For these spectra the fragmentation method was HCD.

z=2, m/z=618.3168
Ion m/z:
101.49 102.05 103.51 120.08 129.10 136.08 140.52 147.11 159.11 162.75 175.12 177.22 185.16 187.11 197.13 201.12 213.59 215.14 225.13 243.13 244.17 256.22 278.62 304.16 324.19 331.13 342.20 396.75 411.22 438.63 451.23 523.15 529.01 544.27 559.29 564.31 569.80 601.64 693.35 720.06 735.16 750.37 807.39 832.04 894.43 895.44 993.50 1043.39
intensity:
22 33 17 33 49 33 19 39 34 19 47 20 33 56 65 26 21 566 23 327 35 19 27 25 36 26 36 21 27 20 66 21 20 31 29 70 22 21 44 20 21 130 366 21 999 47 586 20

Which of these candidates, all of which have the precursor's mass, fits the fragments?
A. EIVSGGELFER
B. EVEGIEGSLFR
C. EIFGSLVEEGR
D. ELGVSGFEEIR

Choose A, EIVSGGELFER.

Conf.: confident
Fragment assignments: 102.05 a1 | 120.08 immonium F | 159.11 int. VS-CO | 175.12 y1 | 187.11 int. VS | 215.14 a2 | 225.13 b2-H2O | 243.13 b2 | 304.16 y2 | 324.19 b3-H2O | 342.20 b3 | 411.22 b4-H2O | 451.23 y3 | 564.31 y4 | 693.35 y5 | 750.37 y6 | 807.39 y7 | 894.43 y8 | 993.50 y9